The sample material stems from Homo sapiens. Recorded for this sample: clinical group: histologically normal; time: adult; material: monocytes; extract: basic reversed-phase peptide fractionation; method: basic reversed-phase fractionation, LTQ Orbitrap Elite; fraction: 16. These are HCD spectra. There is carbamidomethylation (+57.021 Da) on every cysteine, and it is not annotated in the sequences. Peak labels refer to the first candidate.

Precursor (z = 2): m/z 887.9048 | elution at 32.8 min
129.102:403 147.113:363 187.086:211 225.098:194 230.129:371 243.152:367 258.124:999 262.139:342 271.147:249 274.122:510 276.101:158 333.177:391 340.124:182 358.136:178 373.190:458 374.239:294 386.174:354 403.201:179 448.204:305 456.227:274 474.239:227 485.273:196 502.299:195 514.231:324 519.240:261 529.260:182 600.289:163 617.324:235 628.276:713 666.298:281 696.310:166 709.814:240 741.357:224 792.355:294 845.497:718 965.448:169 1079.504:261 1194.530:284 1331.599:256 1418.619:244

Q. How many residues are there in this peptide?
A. 16 residues.

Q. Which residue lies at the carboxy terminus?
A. K (lysine).

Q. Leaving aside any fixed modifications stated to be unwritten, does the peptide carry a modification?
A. Negative.

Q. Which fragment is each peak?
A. y1 at 147.11; y2 at 262.14; y3 at 333.18; y4 at 448.20; y5 at 519.24; y7 at 792.36; y10 at 1079.50; y11 at 1194.53; y12 at 1331.60; y12(2+) at 666.30; y13 at 1418.62; y13(2+) at 709.81; b2 at 258.12; b6 at 696.31; y1-H2O at 129.10; b9-H2O at 965.45; a2 at 230.13; int(SH) at 225.10; int(CL) at 274.12; int(SHD) at 340.12; int(VCL) at 373.19; int(TVCL) at 474.24

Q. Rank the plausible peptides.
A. AWVSHDSTVCLADADK (prob. 99%)

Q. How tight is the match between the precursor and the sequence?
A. The m/z calculates to 887.9069, so the error is -2.3 ppm.

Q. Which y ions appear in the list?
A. y1, y2, y3, y4, y5, y7, y10, y11, y12 and y13.

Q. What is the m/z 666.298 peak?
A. The peak at m/z 666.298 comes from y12(2+), that is, the last 12 residues (HDSTVCLADADK), charge 2+.

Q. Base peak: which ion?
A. m/z 258.124: b2, the first 2 residues (AW), charge 1+.